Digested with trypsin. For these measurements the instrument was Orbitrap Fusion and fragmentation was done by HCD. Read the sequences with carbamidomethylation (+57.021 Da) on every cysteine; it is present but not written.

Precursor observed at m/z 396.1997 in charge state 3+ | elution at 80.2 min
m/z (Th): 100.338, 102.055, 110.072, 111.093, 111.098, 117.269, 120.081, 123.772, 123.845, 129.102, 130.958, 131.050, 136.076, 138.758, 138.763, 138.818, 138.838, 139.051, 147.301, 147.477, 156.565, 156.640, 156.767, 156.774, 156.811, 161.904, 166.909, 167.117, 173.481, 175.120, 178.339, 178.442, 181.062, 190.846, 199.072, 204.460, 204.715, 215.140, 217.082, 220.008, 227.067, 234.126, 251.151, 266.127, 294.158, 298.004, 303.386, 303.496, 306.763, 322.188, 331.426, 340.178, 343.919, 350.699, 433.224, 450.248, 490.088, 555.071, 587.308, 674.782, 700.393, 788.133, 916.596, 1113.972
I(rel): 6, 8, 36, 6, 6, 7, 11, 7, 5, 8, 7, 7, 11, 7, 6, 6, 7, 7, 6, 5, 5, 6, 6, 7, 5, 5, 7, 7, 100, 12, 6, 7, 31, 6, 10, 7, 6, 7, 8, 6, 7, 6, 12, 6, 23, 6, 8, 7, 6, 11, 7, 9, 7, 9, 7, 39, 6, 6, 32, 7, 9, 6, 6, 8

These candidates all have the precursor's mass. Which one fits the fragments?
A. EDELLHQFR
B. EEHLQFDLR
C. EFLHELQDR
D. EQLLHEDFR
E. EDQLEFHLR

Candidate A. Matched fragment ions of the b and y series: 7 for A, 1 for B, 1 for C, 2 for D and 1 for E.

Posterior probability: 99%
What each peak is: 175.120 y1, 322.188 y2, 450.248 y3, 587.308 y4, 294.158 y4(2+), 700.393 y5, 350.699 y5(2+), 433.224 y3-17, 227.067 b2-18, 102.055 a1, 217.082 a2, 110.072 imm. H, 120.081 imm. F